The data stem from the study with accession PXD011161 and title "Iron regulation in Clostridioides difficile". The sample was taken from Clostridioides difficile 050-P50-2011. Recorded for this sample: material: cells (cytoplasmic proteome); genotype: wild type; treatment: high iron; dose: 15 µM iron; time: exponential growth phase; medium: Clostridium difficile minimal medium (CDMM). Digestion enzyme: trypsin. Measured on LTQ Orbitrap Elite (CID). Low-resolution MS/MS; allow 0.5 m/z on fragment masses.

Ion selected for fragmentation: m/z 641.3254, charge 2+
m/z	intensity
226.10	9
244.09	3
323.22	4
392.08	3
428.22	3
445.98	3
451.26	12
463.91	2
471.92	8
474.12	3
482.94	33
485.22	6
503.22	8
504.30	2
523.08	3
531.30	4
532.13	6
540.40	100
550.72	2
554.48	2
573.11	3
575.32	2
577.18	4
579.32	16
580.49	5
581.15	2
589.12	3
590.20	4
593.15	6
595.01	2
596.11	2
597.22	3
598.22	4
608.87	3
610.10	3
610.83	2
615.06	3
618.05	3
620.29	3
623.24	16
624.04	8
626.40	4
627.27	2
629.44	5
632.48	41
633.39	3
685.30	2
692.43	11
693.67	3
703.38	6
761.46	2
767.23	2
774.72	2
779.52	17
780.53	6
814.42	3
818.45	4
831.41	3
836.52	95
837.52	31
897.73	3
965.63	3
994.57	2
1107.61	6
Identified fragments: 428.22 = b4-H2O | 451.26 = y3 | 482.94 = y8^2 | 485.22 = b5-H2O | 503.22 = b5 | 504.30 = b5 M+1 | 540.40 = y9^2 | 579.32 = y4 | 580.49 = y4 M+1 | 590.20 = b6 | 632.48 = precursor-H2O^2 | 685.30 = b7-H2O | 692.43 = y5 | 703.38 = b7 | 761.46 = y6-H2O | 779.52 = y6 | 780.53 = y6 M+1 | 814.42 = b8-NH3 | 818.45 = y7-H2O | 831.41 = b8 | 836.52 = y7 | 837.52 = y7 M+1 | 994.57 = b9 | 1107.61 = b10
Ranking: {"SDDKGSIQYIR": 0.99}
Mods: none | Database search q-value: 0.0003 | Precursor neutral mass: 1280.636 Da